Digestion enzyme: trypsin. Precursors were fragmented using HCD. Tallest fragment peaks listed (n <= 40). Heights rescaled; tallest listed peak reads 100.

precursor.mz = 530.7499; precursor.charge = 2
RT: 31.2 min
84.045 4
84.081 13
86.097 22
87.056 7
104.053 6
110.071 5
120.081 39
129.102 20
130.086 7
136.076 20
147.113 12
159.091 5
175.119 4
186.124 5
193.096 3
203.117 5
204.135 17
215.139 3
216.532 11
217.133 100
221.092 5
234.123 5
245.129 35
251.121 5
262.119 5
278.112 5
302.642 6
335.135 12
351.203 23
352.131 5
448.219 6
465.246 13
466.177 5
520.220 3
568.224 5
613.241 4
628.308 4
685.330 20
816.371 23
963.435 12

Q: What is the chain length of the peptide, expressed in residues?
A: It contains 9 residues.

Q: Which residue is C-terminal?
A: Lysine, i.e. K.

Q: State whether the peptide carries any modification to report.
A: Modifications to report: none.

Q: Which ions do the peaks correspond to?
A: 147.113 (y1), 204.135 (y2), 351.203 (y3), 465.246 (y4), 628.308 (y5), 685.330 (y6), 816.371 (y7), 963.435 (y8), 245.129 (b2), 129.102 (y1-H2O), 130.086 (y1-NH3), 186.124 (y2-H2O), 448.219 (y4-NH3), 217.133 (a2), 193.096 (internal GY-CO), 221.092 (internal GY), 234.123 (internal NF-CO), 262.119 (internal NF), 278.112 (internal YN), 335.135 (internal GYN), 352.131 (internal MGY), 466.177 (internal MGYN), 84.081 (immonium K-NH3), 87.056 (immonium N), 104.053 (immonium M), 120.081 (immonium F), 136.076 (immonium Y)

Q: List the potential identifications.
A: PFMGYNFGK
Match probability: 99%

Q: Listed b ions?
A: b2.

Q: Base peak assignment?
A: The m/z 217.133 peak is a2, meaning the first 2 residues (PF), charge 1+, minus CO.

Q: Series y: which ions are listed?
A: y1, y2, y3, y4, y5, y6, y7 and y8.

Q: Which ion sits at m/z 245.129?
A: m/z 245.129 represents b2, namely the first 2 residues (PF), charge 1+.